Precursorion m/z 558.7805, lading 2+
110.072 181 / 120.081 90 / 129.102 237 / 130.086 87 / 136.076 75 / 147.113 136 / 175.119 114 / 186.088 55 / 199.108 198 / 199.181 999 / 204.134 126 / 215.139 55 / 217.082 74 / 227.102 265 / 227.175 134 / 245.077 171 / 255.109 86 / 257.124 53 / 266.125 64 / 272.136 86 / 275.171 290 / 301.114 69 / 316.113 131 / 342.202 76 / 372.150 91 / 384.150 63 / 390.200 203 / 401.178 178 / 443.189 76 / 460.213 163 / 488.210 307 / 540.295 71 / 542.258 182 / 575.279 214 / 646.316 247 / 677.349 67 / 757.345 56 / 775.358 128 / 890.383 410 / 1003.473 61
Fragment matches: 129.10 -> y1-H2O | 130.09 -> y1-NH3 | 147.11 -> y1 | 186.09 -> int(GQ) | 199.18 -> a2 | 204.13 -> y2 | 217.08 -> int(DE-CO) | 227.18 -> b2 | 245.08 -> int(DE) | 257.12 -> int(AGQ) | 275.17 -> y3 | 301.11 -> int(GQD) | 316.11 -> int(DEA) | 342.20 -> b3 | 372.15 -> int(AGQD) | 390.20 -> y4 | 575.28 -> y6 | 646.32 -> y7 | 757.35 -> y8-H2O | 775.36 -> y8 | 890.38 -> y9 | 1003.47 -> y10
Best hit: LIDEAGQDAGK [99%]
PTMs: none
Monoisotopic mass: 1115.5459 Da
Error: +0.5 ppm
Explained intensity: 64%
Order not shown by the fragments: G6-Q7

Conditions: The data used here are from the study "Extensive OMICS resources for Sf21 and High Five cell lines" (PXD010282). The study's record names Spodoptera frugiperda and Trichoplusia ni. Conditions of this sample: strain: Sf21; material: cells; extract: tryptic peptides, high pH reversed-phase prefractionated; method: MaxQuant Andromeda peak list, HCD FTMS. The proteins were cleaved with trypsin. Where isotope peaks gave a fragment's charge, it was converted to its singly charged m/z.